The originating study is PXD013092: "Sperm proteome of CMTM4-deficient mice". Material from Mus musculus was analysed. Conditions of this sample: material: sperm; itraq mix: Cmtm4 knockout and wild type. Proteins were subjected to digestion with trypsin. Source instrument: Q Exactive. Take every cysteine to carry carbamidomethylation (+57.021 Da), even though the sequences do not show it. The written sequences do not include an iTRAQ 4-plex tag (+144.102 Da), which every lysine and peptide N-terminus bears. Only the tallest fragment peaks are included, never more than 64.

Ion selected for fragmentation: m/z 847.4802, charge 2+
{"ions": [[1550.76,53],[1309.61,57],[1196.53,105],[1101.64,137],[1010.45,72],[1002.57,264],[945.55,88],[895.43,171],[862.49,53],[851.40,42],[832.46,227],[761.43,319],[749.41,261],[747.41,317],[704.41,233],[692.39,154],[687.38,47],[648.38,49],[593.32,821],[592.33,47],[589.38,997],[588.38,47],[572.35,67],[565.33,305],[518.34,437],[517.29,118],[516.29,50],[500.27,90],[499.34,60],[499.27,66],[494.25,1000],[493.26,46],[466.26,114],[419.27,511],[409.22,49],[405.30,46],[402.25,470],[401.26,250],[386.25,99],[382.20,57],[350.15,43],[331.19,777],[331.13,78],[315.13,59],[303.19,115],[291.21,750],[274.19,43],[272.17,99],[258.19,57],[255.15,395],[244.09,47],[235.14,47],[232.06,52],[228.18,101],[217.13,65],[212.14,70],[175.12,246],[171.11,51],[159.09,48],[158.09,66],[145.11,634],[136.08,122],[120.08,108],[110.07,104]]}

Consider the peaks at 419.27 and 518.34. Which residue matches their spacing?
Here the gap is 99.07, a match for valine (V) with its residue mass of 99.07.

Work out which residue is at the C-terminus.
K = lysine.

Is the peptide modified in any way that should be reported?
Yes. To be listed: deamidation on N9.

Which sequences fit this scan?
WYVVGLAGN[Deamidated]AVQK 99%

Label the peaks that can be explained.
{"b2+": 494.25, "y4+": 589.38, "b3+": 593.32, "b1+": 331.19, "y1+": 291.21, "intact tag": 145.11, "y2+": 419.27, "y2-NH3+": 402.25, "y3+": 518.34, "y6+": 761.43, "a3+": 565.33, "y9+": 1002.57, "b5+": 749.41, "y2-H2O+": 401.26, "y5+": 704.41, "y7+": 832.46, "b4+": 692.39, "y10+": 1101.64, "Y immonium": 136.08, "a1+": 303.19, "a2+": 466.26, "y8+": 945.55, "y4-NH3+": 572.35, "internal-AGN[Deamidated]A": 315.13, "b6+": 862.49, "internal-GL": 171.11, "W immonium": 159.09, "internal-AGN[Deamidated]": 244.09, "y5-NH3+": 687.38, "y1-NH3+": 274.19}

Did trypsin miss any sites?
Zero missed sites.

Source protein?
Neutrophil gelatinase-associated lipocalin (Lcn2, P11672), residues 51 to 63; number of other genes with the same peptide: 1.

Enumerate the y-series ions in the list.
y1, y2, y3, y4, y5, y6, y7, y8, y9 and y10.